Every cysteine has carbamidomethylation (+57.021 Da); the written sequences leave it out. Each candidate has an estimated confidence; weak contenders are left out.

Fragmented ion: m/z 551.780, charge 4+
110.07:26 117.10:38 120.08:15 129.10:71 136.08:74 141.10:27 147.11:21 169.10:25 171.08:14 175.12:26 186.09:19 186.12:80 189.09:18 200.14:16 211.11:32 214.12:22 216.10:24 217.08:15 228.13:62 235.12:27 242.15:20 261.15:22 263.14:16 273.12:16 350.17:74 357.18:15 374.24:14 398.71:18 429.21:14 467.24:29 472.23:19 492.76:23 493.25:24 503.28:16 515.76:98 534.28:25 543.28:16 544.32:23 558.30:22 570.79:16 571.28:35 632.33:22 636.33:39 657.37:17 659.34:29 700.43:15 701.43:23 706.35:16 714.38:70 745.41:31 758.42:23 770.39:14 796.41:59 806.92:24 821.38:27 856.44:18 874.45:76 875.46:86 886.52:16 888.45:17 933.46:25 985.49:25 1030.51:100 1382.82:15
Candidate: NVNTYGQGVLQPHHDLQQR (near certain)
PTMs: none
Share of listed intensity explained: 46%
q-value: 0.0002
From protein: cAMP-dependent protein kinase type 2 (TPK2, P06245)
Location: 19-37
Neutral mass: 2203.091 Da
Peptide ends: one end was not made by the enzyme
Interpreted peaks: 175.12 (y1) | 544.32 (y4) | 659.34 (y5) | 796.41 (y6) | 398.71 (y6++) | 933.46 (y7) | 467.24 (y7++) | 1030.51 (y8) | 515.76 (y8++) | 636.33 (y10++) | 714.38 (y12++) | 806.92 (y14++) | 888.45 (y15++) | 214.12 (b2) | 429.21 (b4) | 570.79 (y9-H2O++) | 571.28 (y9-NH3++) | 186.12 (a2) | 186.09 (internal GQ) | 216.10 (internal NT) | 235.12 (internal PH) | 242.15 (internal LQ) | 110.07 (H immonium) | 136.08 (Y immonium)

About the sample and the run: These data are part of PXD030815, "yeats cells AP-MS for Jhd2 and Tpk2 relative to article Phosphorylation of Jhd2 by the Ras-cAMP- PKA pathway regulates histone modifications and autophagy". The sample originates from Saccharomyces cerevisiae. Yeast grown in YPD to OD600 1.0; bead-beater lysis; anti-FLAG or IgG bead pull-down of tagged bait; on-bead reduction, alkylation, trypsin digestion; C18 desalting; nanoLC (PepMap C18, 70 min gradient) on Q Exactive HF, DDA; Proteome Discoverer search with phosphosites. Experimental condition: material: affinity-purified protein complexes from cell lysate; medium: YPD rich medium; time: grown to OD600 1.0; extract: anti-FLAG or IgG bead affinity purification, on-bead trypsin digest. The protein sample was treated with trypsin for digestion. Fragmentation was carried out by HCD, with Q Exactive HF as the instrument.